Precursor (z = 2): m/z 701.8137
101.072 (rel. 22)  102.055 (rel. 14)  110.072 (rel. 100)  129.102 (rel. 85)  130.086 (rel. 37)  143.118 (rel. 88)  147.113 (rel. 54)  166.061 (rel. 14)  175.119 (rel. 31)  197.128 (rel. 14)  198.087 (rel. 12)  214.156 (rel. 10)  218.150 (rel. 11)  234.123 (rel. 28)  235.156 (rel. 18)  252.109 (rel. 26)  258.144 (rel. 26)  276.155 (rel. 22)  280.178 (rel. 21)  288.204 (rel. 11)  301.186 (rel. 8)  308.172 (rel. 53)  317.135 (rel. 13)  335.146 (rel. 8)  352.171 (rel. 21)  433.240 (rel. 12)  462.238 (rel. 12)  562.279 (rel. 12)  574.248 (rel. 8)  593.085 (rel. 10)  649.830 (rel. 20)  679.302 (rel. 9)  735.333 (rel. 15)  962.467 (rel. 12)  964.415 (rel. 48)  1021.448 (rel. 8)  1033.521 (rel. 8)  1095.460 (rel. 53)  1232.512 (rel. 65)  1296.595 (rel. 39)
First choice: (+57.02)-IHMGNC(+57.02)AENTAK, 0.80; alternatively IH(+57.02)MGNC(+57.02)AENTAK, 0.05; alternatively anything else, 0.15
Localization is not certain.
From protein: Acetyl-CoA acetyltransferase, mitochondrial (Acat1, Q8QZT1); Position in protein: 188-199; Species: Mus musculus; Precursor neutral mass: 1401.613 Da
Peaks accounted for, assuming the first: y_1 = 147.113 | y_2 = 218.150 | y_4 = 433.240 | y_5 = 562.279 | y_9 = 964.415 | y_10 = 1095.460 | y_11 = 1232.512 | b_2 = 308.172 | y_1-H2O = 129.102 | y_1-NH3 = 130.086 | y_3-H2O = 301.186 | a_1 = 143.118 | a_2 = 280.178 | Imm-E = 102.055 | Imm-H = 110.072

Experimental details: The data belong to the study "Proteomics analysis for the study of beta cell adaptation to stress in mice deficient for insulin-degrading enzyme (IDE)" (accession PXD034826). Biological source: Mus musculus. The sample: strain: NOD; material: pancreatic islets. The peptides result from digestion with trypsin. MS used: timsTOF. Charge deconvolution was applied to those fragments whose charge was readable.